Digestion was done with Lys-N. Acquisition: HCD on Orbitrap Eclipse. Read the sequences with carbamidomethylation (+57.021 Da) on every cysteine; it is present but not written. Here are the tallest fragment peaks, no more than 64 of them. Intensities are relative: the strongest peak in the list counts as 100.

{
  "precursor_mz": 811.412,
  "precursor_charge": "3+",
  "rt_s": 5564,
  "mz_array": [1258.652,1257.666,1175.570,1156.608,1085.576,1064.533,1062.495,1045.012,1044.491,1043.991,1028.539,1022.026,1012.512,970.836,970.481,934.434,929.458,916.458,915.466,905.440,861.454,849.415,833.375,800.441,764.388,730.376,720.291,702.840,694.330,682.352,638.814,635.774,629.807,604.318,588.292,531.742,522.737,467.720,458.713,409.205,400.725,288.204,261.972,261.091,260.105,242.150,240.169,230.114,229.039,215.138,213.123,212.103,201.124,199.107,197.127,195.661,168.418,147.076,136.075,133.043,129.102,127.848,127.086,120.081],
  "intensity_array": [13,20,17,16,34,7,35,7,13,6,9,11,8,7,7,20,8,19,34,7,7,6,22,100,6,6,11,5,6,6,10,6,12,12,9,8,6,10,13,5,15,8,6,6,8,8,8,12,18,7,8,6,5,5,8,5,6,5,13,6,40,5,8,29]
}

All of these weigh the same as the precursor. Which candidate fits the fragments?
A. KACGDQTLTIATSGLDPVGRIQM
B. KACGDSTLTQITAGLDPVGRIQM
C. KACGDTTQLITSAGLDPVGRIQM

KACGDSTLTQITAGLDPVGRIQM (B). The counts of b and y ions that match are 7 for A, 18 for B and 9 for C.

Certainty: very strong
Fragment assignments:
- 800.44: y7
- 1062.50: b10
- 915.47: y8
- 1085.58: y10
- 833.38: b8
- 934.43: b9
- 1257.67: y12
- 1175.57: b11
- 1156.61: y11
- 400.73: y7²⁺
- 1044.49: b10-H2O
- 458.71: b9-H2O²⁺
- 604.32: y5
- 230.11: int TQ
- 629.81: b12-H2O²⁺
- 720.29: b7
- 638.81: b12²⁺
- 467.72: b9²⁺
- 1028.54: y9
- 588.29: b11²⁺
- 197.13: int PV
- 531.74: b10²⁺
- 1012.51: b20-H2O²⁺
- 260.11: y2-H2O
- 242.15: int QI
- 215.14: int TL
- 522.74: b10-H2O²⁺
- 212.10: int TQ-H2O
- 261.09: y2-NH3
- 133.04: C(cam) immonium
- 694.33: b14-NH3²⁺
- 702.84: b14²⁺